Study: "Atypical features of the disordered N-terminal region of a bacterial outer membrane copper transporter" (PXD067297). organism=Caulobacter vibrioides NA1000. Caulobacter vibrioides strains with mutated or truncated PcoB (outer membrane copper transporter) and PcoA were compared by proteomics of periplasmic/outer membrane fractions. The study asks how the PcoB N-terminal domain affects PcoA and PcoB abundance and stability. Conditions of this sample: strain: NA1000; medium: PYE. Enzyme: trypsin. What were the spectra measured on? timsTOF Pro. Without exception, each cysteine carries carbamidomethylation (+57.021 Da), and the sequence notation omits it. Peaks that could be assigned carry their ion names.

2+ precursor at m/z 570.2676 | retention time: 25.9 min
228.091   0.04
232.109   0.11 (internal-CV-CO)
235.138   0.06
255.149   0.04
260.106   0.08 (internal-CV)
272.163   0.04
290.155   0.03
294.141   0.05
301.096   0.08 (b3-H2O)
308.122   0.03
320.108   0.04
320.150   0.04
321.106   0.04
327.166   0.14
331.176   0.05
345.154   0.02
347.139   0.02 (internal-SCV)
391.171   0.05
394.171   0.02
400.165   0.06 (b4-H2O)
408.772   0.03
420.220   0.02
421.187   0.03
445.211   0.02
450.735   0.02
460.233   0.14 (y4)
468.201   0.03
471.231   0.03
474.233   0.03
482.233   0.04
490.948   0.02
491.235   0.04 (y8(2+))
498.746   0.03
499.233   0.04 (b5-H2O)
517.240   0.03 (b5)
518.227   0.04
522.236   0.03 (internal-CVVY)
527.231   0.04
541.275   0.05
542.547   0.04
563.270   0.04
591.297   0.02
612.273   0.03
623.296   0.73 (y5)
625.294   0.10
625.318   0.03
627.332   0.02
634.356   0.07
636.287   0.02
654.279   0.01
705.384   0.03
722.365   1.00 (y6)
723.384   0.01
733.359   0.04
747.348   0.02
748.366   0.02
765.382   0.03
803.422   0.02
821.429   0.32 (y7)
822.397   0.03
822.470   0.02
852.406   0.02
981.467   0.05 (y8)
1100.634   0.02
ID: ASCVVYGMPR - almost certain, 99%
Precursor error: -5.0 ppm | Share of listed intensity explained: 60% | Bonds covered: 5 of 9 | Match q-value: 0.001 | Protein's organism: Caulobacter vibrioides